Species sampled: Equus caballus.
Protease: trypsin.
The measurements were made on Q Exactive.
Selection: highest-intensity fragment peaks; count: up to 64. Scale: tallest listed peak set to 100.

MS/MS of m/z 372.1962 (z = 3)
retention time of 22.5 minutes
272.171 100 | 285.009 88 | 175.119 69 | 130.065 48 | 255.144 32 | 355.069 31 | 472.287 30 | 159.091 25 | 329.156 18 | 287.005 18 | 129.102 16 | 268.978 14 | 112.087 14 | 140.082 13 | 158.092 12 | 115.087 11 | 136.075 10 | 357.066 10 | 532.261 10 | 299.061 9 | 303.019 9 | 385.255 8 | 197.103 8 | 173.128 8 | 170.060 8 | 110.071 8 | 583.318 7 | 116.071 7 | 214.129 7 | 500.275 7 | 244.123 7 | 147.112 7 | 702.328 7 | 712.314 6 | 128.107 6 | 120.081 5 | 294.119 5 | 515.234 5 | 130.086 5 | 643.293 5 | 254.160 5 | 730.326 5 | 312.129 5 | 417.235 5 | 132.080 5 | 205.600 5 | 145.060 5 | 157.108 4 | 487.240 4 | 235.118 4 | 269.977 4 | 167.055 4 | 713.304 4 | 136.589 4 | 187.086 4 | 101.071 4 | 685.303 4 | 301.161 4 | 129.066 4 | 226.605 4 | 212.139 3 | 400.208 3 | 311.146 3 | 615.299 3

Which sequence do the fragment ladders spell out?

The neutral mass of the precursor (m/z 372.1962, 3+) is 1113.567 Da.

Stepping through the y ions from the C-terminus, beginning from water plus a proton (19.018):
y1 175.119: +156.101 = R
y2 272.171: +97.052 = P
y3 385.255: +113.084 = L/I
y4 472.287: +87.032 = S
What is left from the last y ion to MH+: 642.29 = a gap, not read here

With a proton (1.007) as the starting point, the b ladder from the N-terminus reads:
b(n) 329.156: +328.149 = a gap, not read here
b(n) 515.234: +186.078 = W
b(n) 643.293: +128.059 = Q
b(n) 730.326: +87.033 = S
The last b ion falls 366.24 short of MH+ minus water, which corresponds to a gap, not read here

So far the sequence reads <328.149>WQSLPR, with masses in place of the unread parts. L is written for L/I.

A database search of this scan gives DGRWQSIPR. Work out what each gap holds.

The gap of 328.149 is DGR, calculated 328.150.
Whole peptide: calculated 1113.568 Da, measured 1113.567.

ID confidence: near certain
Peak identities:
ion	m/z
y1	175.12
y2	272.17
y2^2+	136.59
y3	385.26
y4	472.29
y8^2+	500.28
b3	329.16
b4	515.23
b5	643.29
b6	730.33
y1-18	157.11
y1-17	158.09
y2-18	254.16
y2-17	255.14
y5-17	583.32
b3-18	311.15
b3-17	312.13
b6-18	712.31
b6-17	713.30
a2	145.06
a3	301.16
a4	487.24
a5	615.30
a6	702.33
int(GR)	214.13
int(GRW)	400.21
imm. Q	101.07
imm. R-17	112.09
imm. W	159.09